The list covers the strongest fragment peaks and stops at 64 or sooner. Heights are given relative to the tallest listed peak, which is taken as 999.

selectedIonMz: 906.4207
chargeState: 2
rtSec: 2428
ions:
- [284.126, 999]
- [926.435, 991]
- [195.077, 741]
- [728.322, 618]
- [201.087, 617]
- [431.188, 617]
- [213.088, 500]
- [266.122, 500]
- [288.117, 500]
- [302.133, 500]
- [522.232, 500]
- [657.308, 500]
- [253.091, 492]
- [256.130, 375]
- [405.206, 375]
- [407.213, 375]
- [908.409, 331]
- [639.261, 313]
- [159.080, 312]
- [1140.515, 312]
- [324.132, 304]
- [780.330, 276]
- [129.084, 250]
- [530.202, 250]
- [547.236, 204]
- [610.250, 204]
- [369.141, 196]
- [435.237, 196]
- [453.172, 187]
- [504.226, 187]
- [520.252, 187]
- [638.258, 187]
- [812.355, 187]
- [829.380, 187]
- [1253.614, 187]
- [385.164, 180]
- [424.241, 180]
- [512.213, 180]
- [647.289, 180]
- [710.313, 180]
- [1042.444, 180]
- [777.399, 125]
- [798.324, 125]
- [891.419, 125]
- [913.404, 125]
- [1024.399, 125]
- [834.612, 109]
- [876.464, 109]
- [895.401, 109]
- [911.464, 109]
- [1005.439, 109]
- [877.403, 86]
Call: (+42.01)-TSAEQIVDPTAHDSGNK, probability 90%
PTMs: acetylation on the N-terminus; Formula: C74H118N22O31; Monoisotopic mass: 1810.8333 Da; Error: -3.6 ppm; Share of listed intensity explained: 37%; Cleavages seen: 7 of 16; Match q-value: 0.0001; Neutral mass: 1810.827 Da; Residues whose order the peaks leave open: T1-A3, E4-Q5, V7-D8, A11-D13, S14-K17
Annotated peaks: 284.126 = b3-H2O | 926.435 = y9 | 728.322 = y7 | 213.088 = b2-H2O | 288.117 = SAE internal | 302.133 = b3 | 405.206 = y4 | 908.409 = y9-H2O | 1140.515 = y11 | 812.355 = y8-NH3 | 829.380 = y8 | 1253.614 = y12 | 710.313 = y7-H2O

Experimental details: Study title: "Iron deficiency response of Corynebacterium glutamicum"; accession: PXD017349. The biological material was derived from Corynebacterium glutamicum ATCC 13032. The sample: strain: ATCC 13032; genotype: wild type; material: cells; medium: glucose minimal medium; time: late exponential phase; treatment: regular iron; dose: 36 µM iron. The proteins were cleaved with trypsin. MS used: TripleTOF 6600.